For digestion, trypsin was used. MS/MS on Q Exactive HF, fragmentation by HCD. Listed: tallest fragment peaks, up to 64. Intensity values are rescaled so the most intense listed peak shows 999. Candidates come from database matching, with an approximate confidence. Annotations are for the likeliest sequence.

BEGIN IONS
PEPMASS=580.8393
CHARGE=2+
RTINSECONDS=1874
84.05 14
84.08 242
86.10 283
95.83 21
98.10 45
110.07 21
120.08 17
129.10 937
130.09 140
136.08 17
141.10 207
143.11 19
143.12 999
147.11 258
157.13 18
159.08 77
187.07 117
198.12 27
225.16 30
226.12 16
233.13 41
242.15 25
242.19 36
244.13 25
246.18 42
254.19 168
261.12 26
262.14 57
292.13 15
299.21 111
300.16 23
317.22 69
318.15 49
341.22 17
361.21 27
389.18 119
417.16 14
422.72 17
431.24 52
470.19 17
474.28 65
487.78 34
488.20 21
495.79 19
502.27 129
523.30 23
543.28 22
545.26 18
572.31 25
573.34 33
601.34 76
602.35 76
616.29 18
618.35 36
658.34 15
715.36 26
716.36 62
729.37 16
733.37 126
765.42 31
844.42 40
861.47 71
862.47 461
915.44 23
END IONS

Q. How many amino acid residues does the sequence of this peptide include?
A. Length: 10 residues.

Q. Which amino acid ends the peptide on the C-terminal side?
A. That is lysine (K).

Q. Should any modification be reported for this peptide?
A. Yes, as follows: carbamidomethylation on the N-terminus.

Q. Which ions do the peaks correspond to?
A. {"y1": 147.11, "y2": 262.14, "y3": 361.21, "y6": 602.35, "y7": 765.42, "y8": 862.47, "y9^2+": 495.79, "b2": 299.21, "y1-18": 129.10, "y1-17": 130.09, "y2-18": 244.13, "a1": 143.12, "internal PY-28": 233.13, "internal GAL": 242.15, "internal PY": 261.12, "internal YGA": 292.13, "internal PYG": 318.15, "internal GALV": 341.22, "internal PYGA": 389.18, "internal PYGAL": 502.27, "internal PYGALV": 601.34, "imm K-17": 84.08, "imm L/I": 86.10, "imm Y": 136.08}

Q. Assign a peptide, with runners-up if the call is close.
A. [+57.0215]-LKPYGALVDK
Conf.: probable
Other contenders: none